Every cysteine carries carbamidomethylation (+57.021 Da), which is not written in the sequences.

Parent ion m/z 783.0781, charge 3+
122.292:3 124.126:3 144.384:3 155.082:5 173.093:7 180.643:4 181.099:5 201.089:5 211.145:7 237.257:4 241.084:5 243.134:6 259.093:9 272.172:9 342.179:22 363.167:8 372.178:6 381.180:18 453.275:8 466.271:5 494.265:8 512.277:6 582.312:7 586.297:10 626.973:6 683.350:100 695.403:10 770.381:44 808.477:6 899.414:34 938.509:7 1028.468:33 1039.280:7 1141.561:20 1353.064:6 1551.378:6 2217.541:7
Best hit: EAPTLPLIEELLEESPGEQPR (90%)
Modified residues: none; Elemental formula: C103H167N25O37; Monoisotopic mass: 2346.1955 Da; Matched intensity: 83%; Source protein: Bone morphogenetic protein 15 (BMP15, O95972); Precursor neutral mass: 2346.212 Da
Peaks accounted for:
y2+	272.172
y5+	586.297
y6+	683.350
y6++	342.179
y7+	770.381
y8+	899.414
y9+	1028.468
y10+	1141.561
b2+	201.089
b5+	512.277
b4-H2O+	381.180
b5-H2O+	494.265
a2+	173.093
PG internal	155.082
LP internal	211.145
EE-H2O internal	241.084
IE internal	243.134
EE internal	259.093
IEE internal	372.178
PLIE internal	453.275
PLIEE internal	582.312
PLIEEL internal	695.403

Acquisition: The sample was obtained from Homo sapiens. Spectra were acquired by HCD fragmentation.